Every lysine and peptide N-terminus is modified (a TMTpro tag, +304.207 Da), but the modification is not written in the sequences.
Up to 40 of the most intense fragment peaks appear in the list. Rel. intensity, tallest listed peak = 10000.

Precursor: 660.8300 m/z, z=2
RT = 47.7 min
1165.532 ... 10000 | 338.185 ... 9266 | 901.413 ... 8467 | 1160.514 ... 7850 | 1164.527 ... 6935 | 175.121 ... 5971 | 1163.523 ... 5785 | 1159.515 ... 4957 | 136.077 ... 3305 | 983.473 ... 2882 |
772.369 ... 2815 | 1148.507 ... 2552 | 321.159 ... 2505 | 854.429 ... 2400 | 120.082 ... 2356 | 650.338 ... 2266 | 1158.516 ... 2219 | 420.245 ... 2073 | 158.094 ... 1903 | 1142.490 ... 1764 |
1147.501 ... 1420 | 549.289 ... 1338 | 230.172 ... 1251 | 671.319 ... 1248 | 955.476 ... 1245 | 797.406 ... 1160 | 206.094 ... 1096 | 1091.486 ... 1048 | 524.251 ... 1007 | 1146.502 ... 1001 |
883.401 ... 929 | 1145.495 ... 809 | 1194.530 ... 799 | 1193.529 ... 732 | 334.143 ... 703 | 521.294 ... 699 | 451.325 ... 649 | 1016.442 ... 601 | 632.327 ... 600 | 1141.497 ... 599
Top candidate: DETFGEYR
Match probability: 99%
Could also be: none
Modifications: only the fixed ones
Bonds covered: 7 of 7
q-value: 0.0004
Assigned peaks:
mz,ion
120.08,imm(F)
136.08,imm(Y)
158.09,y1-NH3
175.12,y1
321.16,y2-NH3
334.14,int(FGE)
338.19,y2
420.25,b1
521.29,a2
524.25,y4
549.29,b2
632.33,b3-H2O
650.34,b3
671.32,y5
772.37,y6
797.41,b4
854.43,b5
883.40,y7-H2O
901.41,y7
955.48,a6
983.47,b6

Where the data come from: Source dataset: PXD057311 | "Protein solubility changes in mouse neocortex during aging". Organism of origin: Mus musculus. Recorded for this sample: run type: fraction series; material: neocortex; fraction: basic pH fraction 30. The digesting enzyme was trypsin. MS2 spectra: HCD, acquired on Orbitrap Exploris 480.